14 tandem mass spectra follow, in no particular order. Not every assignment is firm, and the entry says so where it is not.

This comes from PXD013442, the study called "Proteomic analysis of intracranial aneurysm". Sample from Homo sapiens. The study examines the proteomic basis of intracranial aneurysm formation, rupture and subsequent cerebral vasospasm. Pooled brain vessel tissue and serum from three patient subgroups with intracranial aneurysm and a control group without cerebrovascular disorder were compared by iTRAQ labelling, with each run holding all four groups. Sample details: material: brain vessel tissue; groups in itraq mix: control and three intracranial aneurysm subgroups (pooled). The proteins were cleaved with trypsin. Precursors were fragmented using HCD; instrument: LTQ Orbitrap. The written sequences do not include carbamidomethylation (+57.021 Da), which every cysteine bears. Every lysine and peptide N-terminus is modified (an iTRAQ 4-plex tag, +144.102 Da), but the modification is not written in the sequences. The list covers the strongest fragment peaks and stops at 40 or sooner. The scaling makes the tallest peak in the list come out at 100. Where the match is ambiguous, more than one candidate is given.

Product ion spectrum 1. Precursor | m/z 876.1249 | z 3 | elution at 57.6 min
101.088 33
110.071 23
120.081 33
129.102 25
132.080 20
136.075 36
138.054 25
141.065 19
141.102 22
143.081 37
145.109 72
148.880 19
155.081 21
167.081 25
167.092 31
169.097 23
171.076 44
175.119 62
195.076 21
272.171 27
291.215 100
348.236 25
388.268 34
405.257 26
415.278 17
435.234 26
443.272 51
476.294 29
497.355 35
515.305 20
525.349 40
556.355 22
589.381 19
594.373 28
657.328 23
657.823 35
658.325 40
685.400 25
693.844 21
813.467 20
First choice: LGPLSAEGTTGLAPAGQTSEESRPR 60%
Precursor neutral mass: 2625.353 Da
Explained peaks:
- cleaved tag, 145.11
- y1, 175.12
- y2, 272.17
- a4, 497.36
- y4, 515.31
- b4, 525.35
- b5-H2O, 594.37
- y12++, 657.82
- y12++ M+1, 658.33

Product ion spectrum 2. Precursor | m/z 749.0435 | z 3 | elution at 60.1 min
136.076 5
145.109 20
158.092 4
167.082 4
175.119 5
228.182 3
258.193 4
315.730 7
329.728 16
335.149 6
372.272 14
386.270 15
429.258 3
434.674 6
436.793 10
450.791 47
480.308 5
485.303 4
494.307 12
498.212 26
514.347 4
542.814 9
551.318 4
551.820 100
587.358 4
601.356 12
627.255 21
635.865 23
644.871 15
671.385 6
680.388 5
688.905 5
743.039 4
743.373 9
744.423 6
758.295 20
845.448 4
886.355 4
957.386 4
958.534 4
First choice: IQKLESDVSAQMEYCR 99%
Mods: only the fixed ones
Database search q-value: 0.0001
Precursor neutral mass: 2244.109 Da
Stretches of unproven order: Q2-K3
Explained peaks:
- Y immonium, 136.08
- cleaved tag, 145.11
- y1-NH3, 158.09
- y1, 175.12
- b1, 258.19
- b3++, 329.73
- y2, 335.15
- b4++, 386.27
- y6-H2O++, 434.67
- b5++, 450.79
- b6-H2O++, 485.30
- b6++, 494.31
- y3, 498.21
- int QKL, 514.35
- b7-H2O++, 542.81
- b7++, 551.82
- b8++, 601.36
- y4, 627.26
- b9-H2O++, 635.87
- b9++, 644.87
- b10-H2O++, 671.39
- b10++, 680.39
- p-H2O+++, 743.04
- p-NH3+++, 743.37
- b11++, 744.42
- y5, 758.30
- y6, 886.36
- y7, 957.39

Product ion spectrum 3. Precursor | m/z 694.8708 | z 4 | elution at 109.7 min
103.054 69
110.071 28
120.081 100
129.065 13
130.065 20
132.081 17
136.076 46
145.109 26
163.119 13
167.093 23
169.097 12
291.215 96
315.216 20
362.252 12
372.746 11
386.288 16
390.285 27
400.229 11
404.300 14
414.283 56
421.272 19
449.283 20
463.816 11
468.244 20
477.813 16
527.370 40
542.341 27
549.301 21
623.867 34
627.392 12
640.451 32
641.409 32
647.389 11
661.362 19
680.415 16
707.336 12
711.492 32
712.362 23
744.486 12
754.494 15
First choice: VKVEPLYELVTATDFAYSSTVR 90%
Mods: only the fixed ones
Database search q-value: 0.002
Precursor neutral mass: 2775.454 Da
Stretches of unproven order: V1-E4, Y7-E8, V10-A16, S18-R22
Explained peaks:
- F immonium, 120.08
- Y immonium, 136.08
- cleaved tag, 145.11
- b4++, 372.75
- b5++, 421.27
- b6++, 477.81
- y5, 549.30
- b8++, 623.87
- b9++, 680.42
- y6, 712.36
- b4, 744.49

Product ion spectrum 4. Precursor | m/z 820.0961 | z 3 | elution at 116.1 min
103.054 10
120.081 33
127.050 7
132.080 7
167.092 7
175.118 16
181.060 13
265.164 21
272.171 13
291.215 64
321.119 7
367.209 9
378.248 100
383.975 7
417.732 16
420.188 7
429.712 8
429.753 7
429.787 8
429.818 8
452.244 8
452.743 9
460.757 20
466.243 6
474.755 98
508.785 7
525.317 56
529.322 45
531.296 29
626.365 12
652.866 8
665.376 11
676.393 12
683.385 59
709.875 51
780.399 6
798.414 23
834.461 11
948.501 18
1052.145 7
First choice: RLDFTGNLIEDIEDGTFSK 99%
Mods: only the fixed ones
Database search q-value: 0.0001
Precursor neutral mass: 2457.266 Da
Stretches of unproven order: R1-D3, T5-G6, I9-D11, I12-E13
Explained peaks:
- F immonium, 120.08
- b3++, 265.16
- y1, 291.22
- y2, 378.25
- b6++, 417.73
- int FTGN, 420.19
- b7-NH3++, 466.24
- b7++, 474.76
- y3, 525.32
- b3, 529.32
- b8++, 531.30
- y4, 626.37
- y5-H2O, 665.38
- b4, 676.39
- y5, 683.39
- b11++, 709.88
- y6-H2O, 780.40
- y6, 798.41
- b6, 834.46
- b7, 948.50

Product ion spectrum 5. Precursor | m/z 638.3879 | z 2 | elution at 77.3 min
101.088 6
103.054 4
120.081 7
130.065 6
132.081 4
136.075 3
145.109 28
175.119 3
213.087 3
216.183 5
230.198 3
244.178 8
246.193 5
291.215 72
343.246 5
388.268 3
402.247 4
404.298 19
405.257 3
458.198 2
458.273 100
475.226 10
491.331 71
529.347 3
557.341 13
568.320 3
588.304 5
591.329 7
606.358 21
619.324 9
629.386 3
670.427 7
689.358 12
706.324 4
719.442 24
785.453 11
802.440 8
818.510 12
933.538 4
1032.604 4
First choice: VVDVLDSIK 99%
Mods: only the fixed ones
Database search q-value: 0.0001
Precursor neutral mass: 1274.761 Da
Stretches of unproven order: none
Explained peaks:
- cleaved tag, 145.11
- a1, 216.18
- b1, 244.18
- y1, 291.22
- b2, 343.25
- y2, 404.30
- b3, 458.27
- y3, 491.33
- a4, 529.35
- b4, 557.34
- y4, 606.36
- p-H2O++, 629.39
- b5, 670.43
- y5, 719.44
- b6, 785.45
- y6, 818.51
- y7, 933.54
- y8, 1032.60

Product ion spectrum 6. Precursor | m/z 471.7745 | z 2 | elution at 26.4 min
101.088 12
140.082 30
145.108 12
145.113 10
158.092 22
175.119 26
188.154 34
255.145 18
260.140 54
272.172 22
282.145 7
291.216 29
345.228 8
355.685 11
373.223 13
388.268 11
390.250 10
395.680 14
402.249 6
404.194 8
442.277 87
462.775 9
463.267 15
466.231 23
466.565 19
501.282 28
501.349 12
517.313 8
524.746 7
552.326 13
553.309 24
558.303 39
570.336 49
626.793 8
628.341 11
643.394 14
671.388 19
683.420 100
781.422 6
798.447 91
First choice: DIQGLPR 99%
Mods: only the fixed ones
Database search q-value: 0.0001
Precursor neutral mass: 941.534 Da
Stretches of unproven order: none
Explained peaks:
- y1-NH3, 158.09
- y1, 175.12
- y2-NH3, 255.15
- b1, 260.14
- y2, 272.17
- a2, 345.23
- b2, 373.22
- y4, 442.28
- p-H2O++, 462.78
- p-NH3++, 463.27
- b3, 501.28
- y5-NH3, 553.31
- b4, 558.30
- y5, 570.34
- a5, 643.39
- b5, 671.39
- y6, 683.42

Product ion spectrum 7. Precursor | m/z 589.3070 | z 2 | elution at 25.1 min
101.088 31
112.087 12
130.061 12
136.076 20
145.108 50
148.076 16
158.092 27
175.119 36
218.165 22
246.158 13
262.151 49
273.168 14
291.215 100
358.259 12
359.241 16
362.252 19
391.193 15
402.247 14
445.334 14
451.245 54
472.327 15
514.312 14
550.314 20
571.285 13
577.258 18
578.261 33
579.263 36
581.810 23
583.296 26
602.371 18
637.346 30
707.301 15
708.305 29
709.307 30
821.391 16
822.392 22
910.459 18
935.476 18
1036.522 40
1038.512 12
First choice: TLLEGEESR 99%
Mods: only the fixed ones
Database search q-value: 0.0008
Precursor neutral mass: 1176.599 Da
Stretches of unproven order: G5-E6
Explained peaks:
- R-NH3 immonium, 112.09
- cleaved tag, 145.11
- y1-NH3, 158.09
- y1, 175.12
- a1, 218.17
- b1, 246.16
- y2, 262.15
- b2, 359.24
- y3, 391.19
- b3, 472.33
- y5, 577.26

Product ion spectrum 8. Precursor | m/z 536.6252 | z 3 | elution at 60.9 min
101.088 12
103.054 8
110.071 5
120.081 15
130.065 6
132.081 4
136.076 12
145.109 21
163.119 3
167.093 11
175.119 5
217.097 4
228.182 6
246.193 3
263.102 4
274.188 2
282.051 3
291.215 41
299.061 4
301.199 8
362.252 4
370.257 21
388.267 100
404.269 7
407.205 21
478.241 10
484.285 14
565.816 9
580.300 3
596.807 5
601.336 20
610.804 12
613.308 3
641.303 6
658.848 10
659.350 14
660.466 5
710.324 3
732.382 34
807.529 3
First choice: FDAYCFKPK 99%
Mods: only the fixed ones
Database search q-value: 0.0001
Precursor neutral mass: 1606.854 Da
Stretches of unproven order: none
Explained peaks:
- F immonium, 120.08
- Y immonium, 136.08
- cleaved tag, 145.11
- y1-NH3, 274.19
- y1, 291.22
- y2-H2O, 370.26
- y2, 388.27
- y4++, 404.27
- b2, 407.21
- b3, 478.24
- y5++, 484.29
- y6++, 565.82
- int CFK, 580.30
- y7++, 601.34
- b7++, 610.80
- a4, 613.31
- b4, 641.30
- y8++, 658.85
- y8++ M+1, 659.35
- y3, 660.47
- y4, 807.53

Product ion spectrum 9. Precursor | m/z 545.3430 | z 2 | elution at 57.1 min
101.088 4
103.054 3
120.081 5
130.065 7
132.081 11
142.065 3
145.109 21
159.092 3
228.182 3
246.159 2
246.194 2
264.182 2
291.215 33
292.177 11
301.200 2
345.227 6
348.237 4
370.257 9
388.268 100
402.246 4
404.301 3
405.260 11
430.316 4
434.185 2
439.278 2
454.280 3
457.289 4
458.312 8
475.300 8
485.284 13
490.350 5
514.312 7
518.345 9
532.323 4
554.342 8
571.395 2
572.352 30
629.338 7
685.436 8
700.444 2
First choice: FIIPSPK 90%
Mods: only the fixed ones
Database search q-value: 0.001
Precursor neutral mass: 1088.671 Da
Stretches of unproven order: none
Explained peaks:
- F immonium, 120.08
- cleaved tag, 145.11
- a1, 264.18
- y1, 291.22
- b1, 292.18
- y2-H2O, 370.26
- y2, 388.27
- b2, 405.26
- y3-H2O, 457.29
- y3, 475.30
- a3, 490.35
- b3, 518.35
- y4-H2O, 554.34
- y4, 572.35
- y5, 685.44

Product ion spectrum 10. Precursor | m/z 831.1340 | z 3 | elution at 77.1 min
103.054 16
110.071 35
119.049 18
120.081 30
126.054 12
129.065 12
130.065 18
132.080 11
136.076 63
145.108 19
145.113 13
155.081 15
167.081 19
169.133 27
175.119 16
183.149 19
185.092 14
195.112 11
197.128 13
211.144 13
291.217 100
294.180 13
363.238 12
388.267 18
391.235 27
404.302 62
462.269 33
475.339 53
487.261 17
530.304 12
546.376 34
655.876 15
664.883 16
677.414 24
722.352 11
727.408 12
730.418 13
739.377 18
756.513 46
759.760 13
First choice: APPPVAYNPIHSPSYPLAALK 90%
Mods: only the fixed ones
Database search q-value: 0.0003
Precursor neutral mass: 2490.380 Da
Stretches of unproven order: A1-A6, Y7-Y15, P16-L17
Explained peaks:
- H immonium, 110.07
- Y immonium, 136.08
- int SP-H2O, 167.08
- int PV-CO, 169.13
- int PI-CO, 183.15
- int SP, 185.09
- int PP, 195.11
- int PV, 197.13
- int PI, 211.14
- y1, 291.22
- int PPV, 294.18
- int PPPV, 391.24
- y2, 404.30
- y3, 475.34
- y4, 546.38
- b6, 677.41
- y6, 756.51

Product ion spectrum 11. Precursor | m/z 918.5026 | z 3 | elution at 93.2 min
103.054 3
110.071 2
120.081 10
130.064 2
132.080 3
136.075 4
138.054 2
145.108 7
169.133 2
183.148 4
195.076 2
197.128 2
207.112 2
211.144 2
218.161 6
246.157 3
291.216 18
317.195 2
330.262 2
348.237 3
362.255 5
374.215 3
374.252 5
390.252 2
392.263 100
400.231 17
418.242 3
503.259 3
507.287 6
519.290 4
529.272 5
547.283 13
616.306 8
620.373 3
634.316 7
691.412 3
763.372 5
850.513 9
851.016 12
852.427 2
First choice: TATESFASDPILYRPVAVALDTK 99%
Mods: only the fixed ones
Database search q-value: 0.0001
Precursor neutral mass: 2752.486 Da
Stretches of unproven order: F6-A7, S8-D9, P10-V18
Explained peaks:
- F immonium, 120.08
- Y immonium, 136.08
- cleaved tag, 145.11
- int PV-CO, 169.13
- int PI-CO, 183.15
- int PV, 197.13
- int PI, 211.14
- a1, 218.16
- b1, 246.16
- y1, 291.22
- b2, 317.20
- y2-H2O, 374.25
- a3, 390.25
- y2, 392.26
- b3-H2O, 400.23
- b3, 418.24
- y3, 507.29
- a4, 519.29
- b4-H2O, 529.27
- b4, 547.28
- b5-H2O, 616.31
- y4, 620.37
- b5, 634.32
- y5, 691.41
- b6-H2O, 763.37
- y14++, 850.51
- y14++ M+1, 851.02
- b7, 852.43

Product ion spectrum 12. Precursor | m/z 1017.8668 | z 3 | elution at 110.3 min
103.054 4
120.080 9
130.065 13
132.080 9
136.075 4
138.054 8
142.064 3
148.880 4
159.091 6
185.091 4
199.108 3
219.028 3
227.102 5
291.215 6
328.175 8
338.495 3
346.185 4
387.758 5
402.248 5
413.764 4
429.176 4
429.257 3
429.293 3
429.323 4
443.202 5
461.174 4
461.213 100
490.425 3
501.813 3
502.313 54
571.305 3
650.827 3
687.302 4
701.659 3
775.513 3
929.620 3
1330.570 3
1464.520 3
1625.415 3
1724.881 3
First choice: GGSDPETTGIQIWSEVFTVEKPGGK 90%
Mods: only the fixed ones
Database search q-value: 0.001
Precursor neutral mass: 3050.579 Da
Stretches of unproven order: G1-S3, P5-E6, T7-T18, V19-E20, P22-G24
Explained peaks:
- F immonium, 120.08
- W immonium, 159.09
- int PE-CO, 199.11
- int PE, 227.10
- y1, 291.22
- b3-H2O, 328.18
- b3, 346.19
- y5++, 387.76
- int EK, 402.25
- b4-H2O, 443.20
- b4, 461.21
- y7++, 501.81
- y4, 502.31
- b6, 687.30

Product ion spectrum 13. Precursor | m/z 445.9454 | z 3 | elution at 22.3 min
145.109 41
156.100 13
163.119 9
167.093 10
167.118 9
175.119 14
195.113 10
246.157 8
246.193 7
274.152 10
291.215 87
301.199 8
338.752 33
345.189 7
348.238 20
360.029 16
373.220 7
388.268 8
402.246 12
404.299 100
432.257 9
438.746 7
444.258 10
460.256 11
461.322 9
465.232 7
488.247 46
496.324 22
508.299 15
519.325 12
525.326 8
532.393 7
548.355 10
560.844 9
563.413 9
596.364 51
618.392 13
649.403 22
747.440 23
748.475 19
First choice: VTDAEIKK 95%
Mods: only the fixed ones
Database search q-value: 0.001
Precursor neutral mass: 1334.814 Da
Stretches of unproven order: V1-D3, A4-E5
Explained peaks:
- cleaved tag, 145.11
- y1, 291.22
- y3++, 338.75
- a3, 432.26
- b3, 460.26
- y2, 563.41

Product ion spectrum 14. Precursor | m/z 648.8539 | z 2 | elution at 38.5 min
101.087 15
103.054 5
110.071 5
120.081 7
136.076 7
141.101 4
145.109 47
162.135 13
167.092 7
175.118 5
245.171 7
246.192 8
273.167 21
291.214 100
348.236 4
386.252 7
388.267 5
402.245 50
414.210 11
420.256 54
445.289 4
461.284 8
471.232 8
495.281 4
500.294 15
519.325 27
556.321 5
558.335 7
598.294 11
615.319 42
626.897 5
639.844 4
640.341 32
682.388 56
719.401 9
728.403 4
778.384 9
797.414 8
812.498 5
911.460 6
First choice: QINDYVEK 99%
Mods: only the fixed ones
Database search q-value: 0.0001
Precursor neutral mass: 1295.693 Da
Stretches of unproven order: none
Explained peaks:
- Y immonium, 136.08
- cleaved tag, 145.11
- a1, 245.17
- b1, 273.17
- y1, 291.21
- b2, 386.25
- y2-H2O, 402.25
- y2, 420.26
- b3, 500.29
- y3, 519.33
- b4-NH3, 598.29
- b4, 615.32
- p-H2O++, 639.84
- p-NH3++, 640.34
- y4, 682.39
- b5, 778.38
- y5, 797.41
- y6, 911.46